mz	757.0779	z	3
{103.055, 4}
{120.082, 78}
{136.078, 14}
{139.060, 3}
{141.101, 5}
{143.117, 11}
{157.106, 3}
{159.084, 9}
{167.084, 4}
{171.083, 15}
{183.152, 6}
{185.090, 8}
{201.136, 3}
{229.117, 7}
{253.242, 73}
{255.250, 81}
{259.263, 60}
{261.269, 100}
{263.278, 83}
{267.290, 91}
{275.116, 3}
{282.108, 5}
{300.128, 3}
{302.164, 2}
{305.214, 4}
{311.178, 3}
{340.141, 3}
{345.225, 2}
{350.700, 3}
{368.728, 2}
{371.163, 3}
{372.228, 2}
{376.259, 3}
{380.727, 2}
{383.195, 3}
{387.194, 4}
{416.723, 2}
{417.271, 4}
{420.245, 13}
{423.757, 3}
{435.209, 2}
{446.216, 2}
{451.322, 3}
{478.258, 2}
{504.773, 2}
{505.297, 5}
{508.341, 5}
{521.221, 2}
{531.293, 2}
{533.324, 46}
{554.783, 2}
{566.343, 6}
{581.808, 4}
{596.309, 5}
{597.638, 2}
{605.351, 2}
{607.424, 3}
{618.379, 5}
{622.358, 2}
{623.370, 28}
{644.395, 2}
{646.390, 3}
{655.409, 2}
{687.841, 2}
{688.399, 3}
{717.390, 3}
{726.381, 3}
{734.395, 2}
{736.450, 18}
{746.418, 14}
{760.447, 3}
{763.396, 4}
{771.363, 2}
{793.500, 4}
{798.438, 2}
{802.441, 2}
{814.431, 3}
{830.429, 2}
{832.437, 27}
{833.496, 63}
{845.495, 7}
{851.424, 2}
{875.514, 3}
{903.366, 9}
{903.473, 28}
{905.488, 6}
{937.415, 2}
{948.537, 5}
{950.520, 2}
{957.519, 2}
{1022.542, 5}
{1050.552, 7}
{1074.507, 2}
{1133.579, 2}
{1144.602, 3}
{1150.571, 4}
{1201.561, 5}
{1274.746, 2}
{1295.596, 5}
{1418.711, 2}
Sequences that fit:
1. [TMTpro]-DIPSDAFTGLDPLGDK[TMTpro] (firm)
PTMs: a TMTpro tag on the N-terminus and a TMTpro tag on K16; Calculated mass: 2268.2135 Da; Precursor error: -0.7 ppm; Explained intensity: 31%; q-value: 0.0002; Measured neutral mass: 2268.212 Da; Order not fixed by the main ion series: P3-D5, T8-L10
Peak identities: imm. F at 120.082, intact tag at 305.214, y4 2+ at 368.728, int GLDP at 383.195, b1 at 420.245, y1 at 451.322, b2 at 533.324, y2 at 566.343, y3-H2O at 605.351, y3 at 623.370, y4 at 736.450, b5-H2O at 814.431, b5 at 832.437, y5 at 833.496, b6 at 903.473, y6 at 948.537, a7 at 1022.542, b7 at 1050.552, b8-H2O at 1133.579, b11-H2O at 1418.711

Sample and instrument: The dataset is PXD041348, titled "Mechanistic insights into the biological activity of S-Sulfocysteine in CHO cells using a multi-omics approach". Source species: Cricetulus griseus. Sample details: run type: fraction series; strain: CHO-K1 GS; material: cells; extract: tryptic peptides, high pH reversed-phase fraction; fraction: fraction 2. Enzyme: trypsin. The experiment used timsTOF Pro as its mass spectrometer.